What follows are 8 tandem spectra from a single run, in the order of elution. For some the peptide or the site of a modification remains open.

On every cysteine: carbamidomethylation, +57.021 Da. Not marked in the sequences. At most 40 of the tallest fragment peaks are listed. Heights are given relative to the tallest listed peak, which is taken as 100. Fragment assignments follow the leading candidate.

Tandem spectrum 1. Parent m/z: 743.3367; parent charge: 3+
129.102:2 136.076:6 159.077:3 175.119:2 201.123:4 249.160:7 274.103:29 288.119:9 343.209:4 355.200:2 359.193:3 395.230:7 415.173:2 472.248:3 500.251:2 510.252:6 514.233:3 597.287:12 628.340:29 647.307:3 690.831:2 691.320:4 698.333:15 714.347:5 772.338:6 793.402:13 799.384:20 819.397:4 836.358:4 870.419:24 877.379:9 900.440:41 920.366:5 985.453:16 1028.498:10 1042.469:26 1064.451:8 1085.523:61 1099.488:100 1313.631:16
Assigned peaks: no assignments
Best candidate: unassigned
Observed mass: 2226.988 Da

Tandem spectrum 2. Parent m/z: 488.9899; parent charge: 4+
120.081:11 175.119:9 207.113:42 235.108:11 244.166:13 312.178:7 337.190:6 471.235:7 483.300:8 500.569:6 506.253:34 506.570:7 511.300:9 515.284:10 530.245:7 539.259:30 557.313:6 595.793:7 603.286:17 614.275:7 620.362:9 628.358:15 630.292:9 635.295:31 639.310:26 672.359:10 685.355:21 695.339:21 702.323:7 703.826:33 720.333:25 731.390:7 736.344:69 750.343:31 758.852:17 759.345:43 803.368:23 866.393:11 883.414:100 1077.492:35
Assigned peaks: no assignments
Best candidate: not identified
Observed mass: 1951.930 Da

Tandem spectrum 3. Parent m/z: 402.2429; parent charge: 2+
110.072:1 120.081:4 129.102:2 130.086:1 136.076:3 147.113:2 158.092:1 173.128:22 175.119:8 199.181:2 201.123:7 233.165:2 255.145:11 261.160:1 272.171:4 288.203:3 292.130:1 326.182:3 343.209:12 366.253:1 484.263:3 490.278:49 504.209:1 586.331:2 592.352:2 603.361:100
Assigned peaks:
175.119 → y1
272.171 → y2
343.209 → y3
490.278 → y4
603.361 → y5
201.123 → b2
158.092 → y1-NH3
255.145 → y2-NH3
326.182 → y3-NH3
586.331 → y5-NH3
173.128 → a2
233.165 → internal LF-CO
261.160 → internal LF
120.081 → F immonium
Best candidate: SILFAPR (strong, 90%)
Chemical formula: C38H62N10O9
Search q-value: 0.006
Observed mass: 802.471 Da
Stretches of unproven order: S1-I2

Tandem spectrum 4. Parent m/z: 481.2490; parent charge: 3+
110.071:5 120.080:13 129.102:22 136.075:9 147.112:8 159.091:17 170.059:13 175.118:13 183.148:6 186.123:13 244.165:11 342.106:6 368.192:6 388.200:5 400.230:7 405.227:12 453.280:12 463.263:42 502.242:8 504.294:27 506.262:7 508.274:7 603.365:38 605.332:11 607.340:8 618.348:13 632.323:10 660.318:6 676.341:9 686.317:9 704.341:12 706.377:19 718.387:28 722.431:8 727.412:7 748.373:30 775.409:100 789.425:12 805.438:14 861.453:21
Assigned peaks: no assignments
Best candidate: unidentified
Observed mass: 1440.725 Da
Some peaks fit a peptide that may have been co-isolated: WGDVVMVR (2+), giving y1 175.118, y3 405.227, y4 504.294, y5 603.365, y6 718.387, y7 775.409

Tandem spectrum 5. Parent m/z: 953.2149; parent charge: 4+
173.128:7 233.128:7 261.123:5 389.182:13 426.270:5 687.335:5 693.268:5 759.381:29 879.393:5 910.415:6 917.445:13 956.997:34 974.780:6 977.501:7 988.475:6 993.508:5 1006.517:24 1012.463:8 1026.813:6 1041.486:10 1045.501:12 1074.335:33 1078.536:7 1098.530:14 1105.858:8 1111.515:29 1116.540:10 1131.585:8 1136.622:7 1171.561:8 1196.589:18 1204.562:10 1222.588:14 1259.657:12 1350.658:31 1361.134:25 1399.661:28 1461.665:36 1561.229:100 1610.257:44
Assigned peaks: no assignments
Best candidate: unidentified
Observed mass: 3808.830 Da

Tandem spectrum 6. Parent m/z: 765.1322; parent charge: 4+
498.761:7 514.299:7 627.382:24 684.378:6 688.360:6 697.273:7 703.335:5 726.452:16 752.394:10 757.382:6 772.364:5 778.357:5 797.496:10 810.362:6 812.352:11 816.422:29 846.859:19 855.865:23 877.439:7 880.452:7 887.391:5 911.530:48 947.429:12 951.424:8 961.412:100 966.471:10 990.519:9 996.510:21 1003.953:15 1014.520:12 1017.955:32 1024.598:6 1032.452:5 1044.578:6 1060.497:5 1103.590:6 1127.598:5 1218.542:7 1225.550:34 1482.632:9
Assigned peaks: no assignments
Best candidate: no confident match
Observed mass: 3056.500 Da

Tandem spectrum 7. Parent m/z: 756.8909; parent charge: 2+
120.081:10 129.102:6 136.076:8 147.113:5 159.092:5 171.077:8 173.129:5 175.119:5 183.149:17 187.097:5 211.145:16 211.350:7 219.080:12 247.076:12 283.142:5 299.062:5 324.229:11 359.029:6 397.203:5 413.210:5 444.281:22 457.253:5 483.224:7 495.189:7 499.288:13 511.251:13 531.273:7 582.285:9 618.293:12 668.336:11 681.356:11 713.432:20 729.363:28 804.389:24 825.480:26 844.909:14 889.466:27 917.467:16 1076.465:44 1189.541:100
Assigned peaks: no assignments
Best candidate: unidentified
Observed mass: 1511.767 Da

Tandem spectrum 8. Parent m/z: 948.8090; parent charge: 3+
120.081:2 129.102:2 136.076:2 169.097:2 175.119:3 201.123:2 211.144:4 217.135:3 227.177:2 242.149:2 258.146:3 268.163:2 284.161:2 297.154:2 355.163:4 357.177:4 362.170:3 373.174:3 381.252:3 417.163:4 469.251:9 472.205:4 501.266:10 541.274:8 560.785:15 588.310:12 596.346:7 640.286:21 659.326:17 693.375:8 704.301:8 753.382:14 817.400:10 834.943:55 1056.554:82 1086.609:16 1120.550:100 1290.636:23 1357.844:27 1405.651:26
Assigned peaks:
469.251 → y4
1120.550 → y9
560.785 → y9^2
242.149 → b3
357.177 → b4
472.205 → b5
640.286 → b7
753.382 → b8
129.102 → y1-H2O
258.146 → y2-NH3
268.163 → internal GIP
373.174 → internal GSID
381.252 → internal PAIV
120.081 → F immonium
Best candidate: AGLDDPAIVCGIGSIDGIPFM[Oxidation]FIGHQK (strong, 90%)
Chemical formula: C127H198N32O38S2
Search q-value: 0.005
Observed mass: 2843.405 Da
Stretches of unproven order: A1-L3, P6-A7, V9-I18, P19-I23, G24-K27

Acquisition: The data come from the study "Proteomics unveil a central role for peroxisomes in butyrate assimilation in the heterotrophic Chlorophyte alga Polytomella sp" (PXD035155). The sample is from Polytomella sp. SAG 198.80. Sample details: strain: SAG 198.80; material: cells; medium: HBP medium with butyrate (1 gC/L); time: exponential growth phase. The proteins had been digested by trypsin. Measured on Q Exactive HF.